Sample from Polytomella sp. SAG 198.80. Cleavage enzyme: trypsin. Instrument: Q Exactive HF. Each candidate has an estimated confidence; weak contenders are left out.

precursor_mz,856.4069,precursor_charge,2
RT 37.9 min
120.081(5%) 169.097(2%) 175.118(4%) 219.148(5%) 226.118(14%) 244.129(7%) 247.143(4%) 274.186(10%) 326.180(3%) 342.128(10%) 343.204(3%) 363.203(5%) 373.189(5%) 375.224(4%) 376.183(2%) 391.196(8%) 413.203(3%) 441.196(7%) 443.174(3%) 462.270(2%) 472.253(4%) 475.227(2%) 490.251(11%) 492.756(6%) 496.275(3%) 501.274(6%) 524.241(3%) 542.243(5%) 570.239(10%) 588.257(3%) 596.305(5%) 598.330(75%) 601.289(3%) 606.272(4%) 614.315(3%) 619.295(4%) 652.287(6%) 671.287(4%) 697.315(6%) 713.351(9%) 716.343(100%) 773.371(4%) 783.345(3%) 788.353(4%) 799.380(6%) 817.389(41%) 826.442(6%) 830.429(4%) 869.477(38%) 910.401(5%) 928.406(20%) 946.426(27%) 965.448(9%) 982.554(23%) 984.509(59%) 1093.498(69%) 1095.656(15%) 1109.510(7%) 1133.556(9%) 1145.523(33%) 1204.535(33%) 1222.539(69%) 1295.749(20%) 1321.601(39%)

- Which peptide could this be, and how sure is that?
  GSVFVEFETPEDVEK - high, 99%

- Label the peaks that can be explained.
  y(3) (375.224); y(4) (490.251); y(5) (619.295); y(6) (716.343); y(7) (817.389); y(8) (946.426); y(11) (1321.601); b(3) (244.129); b(4) (391.196); b(10) (1093.498); b(11) (1222.539); y(7)-H2O (799.380); b(3)-H2O (226.118); b(4)-H2O (373.189); b(5)-H2O (472.253); b(6)-H2O (601.289); b(11)-H2O (1204.535); a(4) (363.203); int(VF-CO) (219.148); int(VF) (247.143); int(PED) (342.128); int(FVE) (376.183); int(PEDV) (441.196); int(TPED) (443.174); int(PEDVE) (570.239); F immonium (120.081)

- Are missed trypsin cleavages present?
  The peptide contains none.